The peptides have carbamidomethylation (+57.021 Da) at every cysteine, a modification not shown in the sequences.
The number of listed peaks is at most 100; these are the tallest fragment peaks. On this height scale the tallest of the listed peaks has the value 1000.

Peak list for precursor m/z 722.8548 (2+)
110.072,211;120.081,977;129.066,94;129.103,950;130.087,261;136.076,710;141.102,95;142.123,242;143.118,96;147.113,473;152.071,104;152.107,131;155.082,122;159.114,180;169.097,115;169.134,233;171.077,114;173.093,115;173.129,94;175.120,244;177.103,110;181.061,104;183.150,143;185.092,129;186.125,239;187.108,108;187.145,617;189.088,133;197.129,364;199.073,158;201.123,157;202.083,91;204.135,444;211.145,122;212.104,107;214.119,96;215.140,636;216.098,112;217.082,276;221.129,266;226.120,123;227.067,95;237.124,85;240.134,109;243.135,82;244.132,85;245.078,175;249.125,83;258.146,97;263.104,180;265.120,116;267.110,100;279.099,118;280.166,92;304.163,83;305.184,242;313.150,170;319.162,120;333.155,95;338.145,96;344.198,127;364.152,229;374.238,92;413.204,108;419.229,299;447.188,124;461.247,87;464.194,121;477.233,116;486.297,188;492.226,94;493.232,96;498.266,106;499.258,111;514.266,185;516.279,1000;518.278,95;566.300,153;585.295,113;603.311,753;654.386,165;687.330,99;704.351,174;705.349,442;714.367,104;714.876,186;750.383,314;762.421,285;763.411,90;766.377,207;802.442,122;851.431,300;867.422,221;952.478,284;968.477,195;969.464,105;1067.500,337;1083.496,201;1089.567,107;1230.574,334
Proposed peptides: not identified

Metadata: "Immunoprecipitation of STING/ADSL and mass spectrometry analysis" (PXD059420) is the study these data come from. Origin (species): Homo sapiens. The study looks for proteins that interact with STING under hypoxia in a breast cancer cell line, using anti-Flag immunoprecipitation of Flag-STING followed by gel separation and LC-MS/MS. It also maps phosphorylation of purified ADSL by IKKβ in an in vitro kinase assay. The sample: strain: BT-549; material: cells; genotype: Flag-STING expression; treatment: anti-Flag immunoprecipitation. Digestion was done with trypsin. Instrument: LTQ Orbitrap Elite, HCD.